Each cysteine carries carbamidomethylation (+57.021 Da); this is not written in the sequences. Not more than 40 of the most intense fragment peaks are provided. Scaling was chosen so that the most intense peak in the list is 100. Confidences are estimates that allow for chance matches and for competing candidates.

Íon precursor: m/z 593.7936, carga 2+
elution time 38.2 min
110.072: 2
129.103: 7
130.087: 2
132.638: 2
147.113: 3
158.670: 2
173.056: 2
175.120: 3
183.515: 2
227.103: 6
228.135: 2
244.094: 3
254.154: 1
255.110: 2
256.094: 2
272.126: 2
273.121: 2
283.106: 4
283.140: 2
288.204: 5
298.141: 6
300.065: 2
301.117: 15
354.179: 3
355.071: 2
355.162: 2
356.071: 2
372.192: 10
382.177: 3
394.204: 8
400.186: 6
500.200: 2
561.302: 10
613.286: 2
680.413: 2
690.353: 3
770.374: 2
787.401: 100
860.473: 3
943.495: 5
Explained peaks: b2 173.056, y1 175.120, int(PE) 227.103, int(AGV) 228.135, b3 244.094, int(GVP) 254.154, a4 273.121, b4-H2O 283.106, y2 288.204, b4 301.117, a5 372.192, b5-H2O 382.177, y7++ 394.204, b5 400.186, int(PESGE) 500.200, y5 561.302, int(PESGEI) 613.286, y6 690.353, y7-NH3 770.374, y7 787.401, y9 943.495
Candidate sequences:
#1 GDAGVPESGEIR (prob. 99%)
Mods: none; Precursor error: +8.5 ppm; Backbone bonds with an ion: 8 of 11; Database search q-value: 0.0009; Protein's organism: Homo sapiens; Order not shown by the fragments: G1-D2, S8-E10

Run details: The sample under study is from Homo sapiens. Cleavage enzyme: trypsin. Instrument: Orbitrap Fusion Lumos, HCD.